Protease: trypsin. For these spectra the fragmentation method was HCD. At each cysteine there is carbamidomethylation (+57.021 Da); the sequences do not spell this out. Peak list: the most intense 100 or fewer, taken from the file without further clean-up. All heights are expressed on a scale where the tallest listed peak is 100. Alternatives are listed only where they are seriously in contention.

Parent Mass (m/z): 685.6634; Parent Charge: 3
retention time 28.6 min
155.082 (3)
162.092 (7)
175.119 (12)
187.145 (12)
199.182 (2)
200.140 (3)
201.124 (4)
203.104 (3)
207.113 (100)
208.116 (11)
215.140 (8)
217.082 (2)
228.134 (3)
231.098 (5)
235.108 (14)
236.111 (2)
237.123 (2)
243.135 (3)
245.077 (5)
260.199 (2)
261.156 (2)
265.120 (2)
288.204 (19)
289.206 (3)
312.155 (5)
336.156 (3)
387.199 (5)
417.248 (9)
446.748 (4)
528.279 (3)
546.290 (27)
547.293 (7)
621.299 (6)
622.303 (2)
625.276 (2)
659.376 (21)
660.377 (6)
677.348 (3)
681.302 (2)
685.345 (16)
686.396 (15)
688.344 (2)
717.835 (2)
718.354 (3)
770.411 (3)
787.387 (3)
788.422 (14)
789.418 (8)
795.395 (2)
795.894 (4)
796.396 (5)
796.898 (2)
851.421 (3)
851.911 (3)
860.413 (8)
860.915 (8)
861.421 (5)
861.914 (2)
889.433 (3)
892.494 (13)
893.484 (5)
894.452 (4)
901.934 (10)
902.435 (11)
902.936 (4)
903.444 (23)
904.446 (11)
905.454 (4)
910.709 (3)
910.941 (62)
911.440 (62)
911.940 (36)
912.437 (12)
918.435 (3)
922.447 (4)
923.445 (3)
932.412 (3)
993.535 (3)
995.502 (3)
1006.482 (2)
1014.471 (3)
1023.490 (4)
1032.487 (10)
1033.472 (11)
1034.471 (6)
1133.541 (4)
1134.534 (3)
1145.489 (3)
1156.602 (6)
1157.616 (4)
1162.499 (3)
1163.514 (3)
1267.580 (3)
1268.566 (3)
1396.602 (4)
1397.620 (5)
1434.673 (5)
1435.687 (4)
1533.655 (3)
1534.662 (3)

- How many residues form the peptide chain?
  The peptide has 17 residues.

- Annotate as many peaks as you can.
  y1 +R 175.119, y2 +I 288.204, y3 +E 417.248, y4 +E 546.290, y5 +I 659.376, y6 +E 788.422, y7 +D 903.444, y8 +E 1032.487, y9 +T 1133.541, y12 +PGF 1434.673, y12(2+) 717.835, y13(2+) +R 795.894, y14(2+) +E 860.413, y15(2+) +T 910.941, b2 +SF 235.108, b3 +T 336.156, b5 +ER 621.299, b6 +P 718.354, b8 +GF 922.447, b9 +T 1023.490, b12 +EDE 1396.602, y4-18 528.279, y6-18 770.411, y8-18 1014.471, y13-17(2+) 787.387, y14-18(2+) 851.421, y14-17(2+) 851.911, y15-18(2+) 901.934, b11-18(2+) 625.276, b16-17(2+) 932.412, a2 207.113, a8 894.452, a9 995.502, PG internal 155.082, TE-28 internal 203.104, EI-28 internal 215.140, ED-28 internal 217.082, TE internal 231.098, EI internal 243.135, ED internal 245.077, TER internal 387.199, a2 isotope 208.116, b2 isotope 236.111, y2 isotope 289.206, y4 isotope 547.293, b5 isotope 622.303, y5 isotope 660.377, y6 isotope 789.418, y13(2+) isotope 796.396, y13(2+) 2nd isotope 796.898, y14(2+) isotope 860.915, y14(2+) 2nd isotope 861.421, y15-18(2+) isotope 902.435, y15-18(2+) 2nd isotope 902.936, y7 isotope 904.446, y7 2nd isotope 905.454, y15(2+) isotope 911.440, y15(2+) 2nd isotope 911.940, y15(2+) 3rd isotope 912.437, b8 isotope 923.445, y12 isotope 1435.687

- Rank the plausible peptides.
  SFTERPGFTEDEIEEIR (almost certain)